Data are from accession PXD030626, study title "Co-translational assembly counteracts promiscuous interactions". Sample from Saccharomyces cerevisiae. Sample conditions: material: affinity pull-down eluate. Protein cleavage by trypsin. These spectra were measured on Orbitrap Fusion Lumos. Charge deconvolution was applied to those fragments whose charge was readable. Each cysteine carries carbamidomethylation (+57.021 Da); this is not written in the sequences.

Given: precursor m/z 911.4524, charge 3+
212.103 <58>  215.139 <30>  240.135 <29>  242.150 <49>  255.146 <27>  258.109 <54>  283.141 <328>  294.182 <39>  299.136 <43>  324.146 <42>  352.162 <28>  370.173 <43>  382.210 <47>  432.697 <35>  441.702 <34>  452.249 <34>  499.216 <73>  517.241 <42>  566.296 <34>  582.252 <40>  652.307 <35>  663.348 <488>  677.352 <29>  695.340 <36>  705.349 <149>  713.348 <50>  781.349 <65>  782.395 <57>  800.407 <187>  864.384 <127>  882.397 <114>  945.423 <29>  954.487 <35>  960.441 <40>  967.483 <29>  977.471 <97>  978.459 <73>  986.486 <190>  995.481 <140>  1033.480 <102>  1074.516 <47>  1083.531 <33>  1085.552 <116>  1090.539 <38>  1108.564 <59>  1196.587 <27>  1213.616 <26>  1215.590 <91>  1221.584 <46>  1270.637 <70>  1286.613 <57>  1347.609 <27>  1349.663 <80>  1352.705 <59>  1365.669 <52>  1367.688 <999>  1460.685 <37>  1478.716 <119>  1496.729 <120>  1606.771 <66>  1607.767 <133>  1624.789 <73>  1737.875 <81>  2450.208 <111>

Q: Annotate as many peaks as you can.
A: {"y2": 294.182, "y4": 452.249, "y5": 566.296, "y6": 663.348, "y7": 800.407, "y8": 986.486, "y9": 1085.552, "y10": 1213.616, "y11": 1270.637, "y12": 1367.688, "y13": 1496.729, "y14": 1624.789, "y15": 1737.875, "y22": 2450.208, "b3": 283.141, "b7": 652.307, "b8": 781.349, "b9": 882.397, "b10": 995.481, "b11": 1108.564, "b13": 1365.669, "y7-H2O": 782.395, "y10-NH3": 1196.587, "y13-H2O": 1478.716, "y14-H2O": 1606.771, "y14-NH3": 1607.767, "b9-H2O": 864.384, "b10-H2O": 977.471, "b10-NH3": 978.459, "a3": 255.146, "a10": 967.483, "internal NP": 212.103, "internal TL": 215.139, "internal IQ": 242.150, "internal QE": 258.109, "internal PNS": 299.136, "internal WH": 324.146, "internal PNSA": 370.173, "internal PGQV": 382.210, "internal PNSAE": 499.216, "internal PNSAF": 517.241, "internal PGQVWH": 705.349}

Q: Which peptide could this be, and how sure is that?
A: PANPNSAETLIQEPGQVWHPNSAFK
Confidence in the match: 0.98